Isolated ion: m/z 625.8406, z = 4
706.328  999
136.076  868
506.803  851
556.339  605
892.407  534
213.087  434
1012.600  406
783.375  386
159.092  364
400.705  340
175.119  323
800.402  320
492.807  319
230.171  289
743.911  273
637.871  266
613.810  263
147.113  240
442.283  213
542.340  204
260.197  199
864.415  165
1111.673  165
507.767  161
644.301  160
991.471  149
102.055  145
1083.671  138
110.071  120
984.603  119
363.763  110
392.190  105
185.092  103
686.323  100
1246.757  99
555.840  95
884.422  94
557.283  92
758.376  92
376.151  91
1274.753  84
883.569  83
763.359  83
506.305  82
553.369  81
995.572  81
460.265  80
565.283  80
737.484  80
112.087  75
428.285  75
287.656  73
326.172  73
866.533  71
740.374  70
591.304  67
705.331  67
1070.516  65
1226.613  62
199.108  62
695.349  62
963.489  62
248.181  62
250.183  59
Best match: (tmt)-LRAALEEVYPDLTPEENRR [confident, 99%]
Precursor mass error: +1.9 ppm
Protein: 5'-3' exoribonuclease 2 (Xrn2, Q9DBR1)
Protein positions: 658-676
Neutral mass: 2499.333 Da
Residues the ladder does not order: L1-R2, A3-E6, L12-T13, P14-E15, E16-R18
Annotated peaks: y1 +R 175.12 | y4(2+) +ENR 287.66 | y6 +PE 800.40 | y6(2+) 400.71 | y8(2+) +LT 507.77 | y9(2+) +D 565.28 | y10 +P 1226.61 | y10(2+) 613.81 | y11(2+) +Y 695.35 | b2(2+) +(tmt)-LR 250.18 | b6 883.57 | b6(2+) 442.28 | b7 +E 1012.60 | b7(2+) 506.80 | b8 +V 1111.67 | b8(2+) 556.34 | b9(2+) +Y 637.87 | b11(2+) +PD 743.91 | y4-17 557.28 | y5-17 686.32 | y6-17 783.38 | y6-17(2+) 392.19 | y7-17 884.42 | b3-17 553.37 | b5-17 737.48 | b6-17 866.53 | b7-17 995.57 | a7 984.60 | a8 1083.67 | int. PD-28 185.09 | int. TP 199.11 | int. PD 213.09 | int. PDL 326.17 | int. YPD 376.15 | imm(E) 102.06 | imm(R-17) 112.09 | imm(Y) 136.08 | cleaved tag 230.17

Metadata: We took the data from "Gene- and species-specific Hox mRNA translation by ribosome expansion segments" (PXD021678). Taxon: Mus musculus. Sample details: strain: C3H/10T1/2; material: cell lysate; extract: 4xS1m aptamer RNA pulldown, RNase A eluate. The proteins had been digested by trypsin. The instrument in this experiment was LTQ Orbitrap Elite; ions were fragmented by HCD.